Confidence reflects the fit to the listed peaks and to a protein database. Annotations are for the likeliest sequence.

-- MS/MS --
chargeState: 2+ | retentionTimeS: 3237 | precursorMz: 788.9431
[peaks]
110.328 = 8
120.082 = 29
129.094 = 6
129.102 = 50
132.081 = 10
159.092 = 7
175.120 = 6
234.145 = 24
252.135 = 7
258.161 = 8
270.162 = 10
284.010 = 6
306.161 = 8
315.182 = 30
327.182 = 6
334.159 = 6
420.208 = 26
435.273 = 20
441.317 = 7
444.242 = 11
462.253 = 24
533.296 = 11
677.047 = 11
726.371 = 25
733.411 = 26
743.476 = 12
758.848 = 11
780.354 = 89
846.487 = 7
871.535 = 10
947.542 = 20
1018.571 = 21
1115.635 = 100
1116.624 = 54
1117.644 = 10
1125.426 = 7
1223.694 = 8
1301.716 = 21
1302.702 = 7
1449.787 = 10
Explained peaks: 120.082 (Imm-F); 129.102 (y1-18); 159.092 (Imm-W); 234.145 (y2); 258.161 (b2-18); 420.208 (y4); 444.242 (b3-18); 462.253 (b3); 533.296 (y5); 733.411 (y7); 846.487 (y8); 947.542 (y9); 1018.571 (y10); 1115.635 (y11); 1301.716 (y12)
Peptide candidates: {"KFWPATLSILGESK": "99%"}
Mods: none
Elemental formula: C75H117N17O20
Mass error: +3.5 ppm
Matched intensity: 50%
Protein: Alsin (ALS2, Q96Q42)
Organism: Homo sapiens
Precursor neutral mass: 1575.872 Da

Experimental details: Material from Homo sapiens was analysed. enzyme=trypsin. Precursors were fragmented using HCD.